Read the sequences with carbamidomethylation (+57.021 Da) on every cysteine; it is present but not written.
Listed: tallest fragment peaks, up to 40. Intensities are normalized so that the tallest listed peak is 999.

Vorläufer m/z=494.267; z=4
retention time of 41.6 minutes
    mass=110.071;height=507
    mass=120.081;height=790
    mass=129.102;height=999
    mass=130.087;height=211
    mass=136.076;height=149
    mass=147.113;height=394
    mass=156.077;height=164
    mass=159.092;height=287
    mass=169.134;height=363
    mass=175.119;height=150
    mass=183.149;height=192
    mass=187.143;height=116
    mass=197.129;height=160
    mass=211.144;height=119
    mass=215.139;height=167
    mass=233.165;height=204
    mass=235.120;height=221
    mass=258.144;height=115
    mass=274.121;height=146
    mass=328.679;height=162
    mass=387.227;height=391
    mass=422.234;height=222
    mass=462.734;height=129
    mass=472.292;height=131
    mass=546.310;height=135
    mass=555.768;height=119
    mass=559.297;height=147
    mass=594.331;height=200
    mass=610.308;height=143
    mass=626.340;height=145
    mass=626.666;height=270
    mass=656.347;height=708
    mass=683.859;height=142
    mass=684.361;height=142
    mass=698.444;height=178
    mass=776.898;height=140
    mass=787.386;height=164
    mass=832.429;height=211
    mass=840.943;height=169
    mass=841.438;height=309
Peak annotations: y1+ +K 147.113 | y3+ +FQ 422.234 | y4+ +H 559.297 | y5+ +P 656.347 | y5++ 328.679 | y6+ +M 787.386 | y7++ +H 462.734 | y8++ +W 555.768 | y13++ 840.943 | y15+++ +PV 626.340 | b10++ 594.331 | b13++ +MPH 776.898 | y1-H2O+ 129.102 | y1-NH3+ 130.087 | y2-NH3+ 258.144 | y13-NH3++ 832.429 | b14-H2O++ 841.438 | int PV-CO 169.134 | int TL-CO 187.143 | int PV 197.129 | int TL 215.139 | int PH 235.120 | imm. H 110.071 | imm. F 120.081 | imm. W 159.092
Best candidate: PPVKLDTLWHMPHFQK
Confidence: 98%
Could also be: -
Modifications: none | Molecular formula: C94H140N24O21S | Calculated mass: 1973.0346 Da | Intensity explained: 73%

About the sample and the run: Sample details: run type: standard. Fragmentation: HCD. These are synthetic peptides, not a digest.